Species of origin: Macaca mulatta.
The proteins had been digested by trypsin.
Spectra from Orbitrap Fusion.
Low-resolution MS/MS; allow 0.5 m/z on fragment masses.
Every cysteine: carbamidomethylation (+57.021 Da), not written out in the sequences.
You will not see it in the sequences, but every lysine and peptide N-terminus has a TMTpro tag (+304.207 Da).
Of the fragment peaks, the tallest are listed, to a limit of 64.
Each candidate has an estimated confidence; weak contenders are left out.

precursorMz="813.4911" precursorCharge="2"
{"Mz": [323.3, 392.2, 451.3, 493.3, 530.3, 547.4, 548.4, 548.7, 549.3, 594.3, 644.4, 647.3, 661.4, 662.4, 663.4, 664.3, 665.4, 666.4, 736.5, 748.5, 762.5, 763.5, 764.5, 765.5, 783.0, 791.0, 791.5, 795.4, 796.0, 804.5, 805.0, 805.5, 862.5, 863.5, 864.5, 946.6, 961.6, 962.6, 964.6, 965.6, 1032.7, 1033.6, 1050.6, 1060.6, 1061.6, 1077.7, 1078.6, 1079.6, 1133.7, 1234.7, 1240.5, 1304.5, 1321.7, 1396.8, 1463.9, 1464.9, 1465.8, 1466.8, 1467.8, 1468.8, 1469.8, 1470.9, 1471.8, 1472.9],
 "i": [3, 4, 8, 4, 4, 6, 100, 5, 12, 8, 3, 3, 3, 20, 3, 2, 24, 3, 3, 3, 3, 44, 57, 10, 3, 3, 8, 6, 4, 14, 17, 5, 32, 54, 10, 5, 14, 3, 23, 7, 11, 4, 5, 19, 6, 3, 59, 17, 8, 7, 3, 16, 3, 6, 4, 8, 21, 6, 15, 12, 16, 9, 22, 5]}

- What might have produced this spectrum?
  STTAVVTNPK
Posterior probability: 99%

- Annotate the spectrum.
  b1 = 392.2, y1 = 451.3, b2 = 493.3, y2-H2O = 530.3, y2 = 548.4, b3 = 594.3, y3-H2O = 644.4, b4-H2O = 647.3, y3 = 662.4, y3 iso1 = 663.4, b4 = 665.4, b4 iso1 = 666.4, a5 = 736.5, y4 = 763.5, b5 = 764.5, b5 iso1 = 765.5, precursor-H2O^2 = 804.5, y5 = 862.5, b6 = 863.5, b6 iso1 = 864.5, b7-H2O = 946.6, y6 = 961.6, y6 iso1 = 962.6, b7 = 964.6, b7 iso1 = 965.6, y7 = 1032.7, y7 iso1 = 1033.6, a8 = 1050.6, b8-H2O = 1060.6, b8 = 1078.6, b8 iso1 = 1079.6, y8 = 1133.7, y9 = 1234.7

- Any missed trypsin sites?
  Zero missed sites.

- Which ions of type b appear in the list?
  b1, b2, b3, b4, b5, b6, b7 and b8.

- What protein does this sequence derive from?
  Transthyretin (TTR, A0A5F8AU90), residues 139 to 148 (other genes whose proteins hold it: 1).

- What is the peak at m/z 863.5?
  m/z 863.5 is due to b6, that is, the first 6 residues (STTAVV), charge 1+.